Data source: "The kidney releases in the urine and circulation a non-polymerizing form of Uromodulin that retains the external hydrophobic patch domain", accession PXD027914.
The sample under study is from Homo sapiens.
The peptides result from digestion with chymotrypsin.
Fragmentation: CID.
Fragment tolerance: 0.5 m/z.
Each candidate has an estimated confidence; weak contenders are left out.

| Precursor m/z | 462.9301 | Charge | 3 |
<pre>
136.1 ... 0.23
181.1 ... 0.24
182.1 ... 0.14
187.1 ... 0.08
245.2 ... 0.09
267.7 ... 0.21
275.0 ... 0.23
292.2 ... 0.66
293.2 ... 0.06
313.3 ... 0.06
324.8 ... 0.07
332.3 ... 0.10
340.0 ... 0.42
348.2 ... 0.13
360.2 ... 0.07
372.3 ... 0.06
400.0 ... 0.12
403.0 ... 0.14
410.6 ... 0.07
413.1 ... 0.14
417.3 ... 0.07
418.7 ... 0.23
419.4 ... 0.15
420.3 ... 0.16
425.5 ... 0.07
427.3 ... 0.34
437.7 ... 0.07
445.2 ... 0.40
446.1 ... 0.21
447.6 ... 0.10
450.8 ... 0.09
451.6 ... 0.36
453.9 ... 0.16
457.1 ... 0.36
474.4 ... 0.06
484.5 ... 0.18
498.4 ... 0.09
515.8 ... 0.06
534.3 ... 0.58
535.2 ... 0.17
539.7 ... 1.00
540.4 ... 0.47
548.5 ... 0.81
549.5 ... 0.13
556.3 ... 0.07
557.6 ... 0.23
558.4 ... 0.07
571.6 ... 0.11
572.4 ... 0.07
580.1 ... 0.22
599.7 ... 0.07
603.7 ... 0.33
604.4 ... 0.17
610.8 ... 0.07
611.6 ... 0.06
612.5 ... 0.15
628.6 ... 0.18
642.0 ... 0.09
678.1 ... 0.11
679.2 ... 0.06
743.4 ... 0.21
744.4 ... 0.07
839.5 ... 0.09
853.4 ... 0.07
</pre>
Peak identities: 245.2 -> y2+; 557.6 -> y5+; 839.5 -> y8+; 484.5 -> y9++; 612.5 -> y11++; 292.2 -> b2+; 420.3 -> b3+ or y8++; 548.5 -> b4+ or y10++; 628.6 -> b11++ or b5-NH3+; 457.1 -> precursor-H2O+++; 136.1 -> imm Y; 558.4 -> y5+ 13C
Match: YQQKPGQSPKLL
Probability correct: 99%
Modified residues: none | Chemical formula: C63H103N17O18 | Intensity explained: 26% | Bond coverage: 6 of 11 | Neutral mass: 1385.768 Da | Order not shown by the fragments: P5-Q7, S8-K10